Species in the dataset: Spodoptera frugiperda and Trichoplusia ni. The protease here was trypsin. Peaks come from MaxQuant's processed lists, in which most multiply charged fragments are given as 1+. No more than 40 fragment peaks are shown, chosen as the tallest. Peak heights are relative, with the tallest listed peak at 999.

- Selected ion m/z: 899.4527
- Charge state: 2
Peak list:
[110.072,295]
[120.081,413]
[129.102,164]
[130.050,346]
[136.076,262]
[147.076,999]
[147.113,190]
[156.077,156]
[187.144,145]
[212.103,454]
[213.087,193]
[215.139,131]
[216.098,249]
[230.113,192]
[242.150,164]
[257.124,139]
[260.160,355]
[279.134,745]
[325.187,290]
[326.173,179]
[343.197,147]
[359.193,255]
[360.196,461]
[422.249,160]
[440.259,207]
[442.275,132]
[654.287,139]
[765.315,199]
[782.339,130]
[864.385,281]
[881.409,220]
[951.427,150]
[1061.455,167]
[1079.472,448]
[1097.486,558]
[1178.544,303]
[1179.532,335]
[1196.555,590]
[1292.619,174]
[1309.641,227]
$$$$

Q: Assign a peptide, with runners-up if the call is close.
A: QTASEHQVSEVIQTLQ (confidence 99%)

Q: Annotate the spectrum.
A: 147.08 = y1+, 260.16 = y2+, 230.11 = b2+, 654.29 = b6+, 782.34 = b7+, 881.41 = b8+, 1097.49 = b10+, 1196.56 = b11+, 1309.64 = b12+, 130.05 = y1-NH3+, 242.15 = y2-H2O+, 343.20 = y3-H2O+, 212.10 = b2-H2O+, 213.09 = b2-NH3+, 765.32 = b7-NH3+, 864.39 = b8-NH3+, 951.43 = b9-NH3+, 1079.47 = b10-H2O+, 1178.54 = b11-H2O+, 1179.53 = b11-NH3+, 1292.62 = b12-NH3+, 187.14 = int TL-CO, 215.14 = int TL, 110.07 = H immonium

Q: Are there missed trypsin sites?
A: The peptide contains none.

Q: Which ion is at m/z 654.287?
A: Identity of m/z 654.287: b6+ - the first 6 residues (QTASEH), charge 1+.

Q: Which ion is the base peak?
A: Peak m/z 147.076 -> y1+: the last residue (Q), charge 1+.